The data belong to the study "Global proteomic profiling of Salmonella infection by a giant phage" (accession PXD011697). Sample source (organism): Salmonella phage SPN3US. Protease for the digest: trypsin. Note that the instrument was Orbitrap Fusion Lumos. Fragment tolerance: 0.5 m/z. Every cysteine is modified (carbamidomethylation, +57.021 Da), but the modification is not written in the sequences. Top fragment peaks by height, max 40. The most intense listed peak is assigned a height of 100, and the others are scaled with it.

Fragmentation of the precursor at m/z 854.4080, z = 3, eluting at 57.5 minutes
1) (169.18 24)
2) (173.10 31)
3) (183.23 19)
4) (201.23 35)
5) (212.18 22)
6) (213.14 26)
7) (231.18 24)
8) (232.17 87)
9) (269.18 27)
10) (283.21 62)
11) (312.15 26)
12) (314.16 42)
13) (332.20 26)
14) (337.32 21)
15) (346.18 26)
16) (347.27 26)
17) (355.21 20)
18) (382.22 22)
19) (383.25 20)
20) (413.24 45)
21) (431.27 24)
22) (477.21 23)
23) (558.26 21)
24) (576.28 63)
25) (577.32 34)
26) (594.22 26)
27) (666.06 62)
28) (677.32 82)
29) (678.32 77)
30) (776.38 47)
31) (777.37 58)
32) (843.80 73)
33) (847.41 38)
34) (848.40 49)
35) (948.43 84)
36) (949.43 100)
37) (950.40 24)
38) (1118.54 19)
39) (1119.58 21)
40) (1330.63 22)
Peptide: VTETYPANPNGSPNGITAVTTEN(deam)GR
Certainty: 0.60
Also possible: VTETYPANPNGSPN(deam)GITAVTTENGR (confidence 0.30)
Fragment assignments (best match): 173.10 a2, 201.23 b2, 232.17 y2, 312.15 b3-H2O, 346.18 b6(2+), 347.27 y3, 413.24 b4-H2O, 431.27 b4, 576.28 b5-H2O, 594.22 b5, 666.06 y13(2+), 678.32 y6, 777.37 y7, 843.80 y17(2+), 848.40 y8, 949.43 y9, 950.40 y9 13C, 1119.58 y11, 1330.63 y13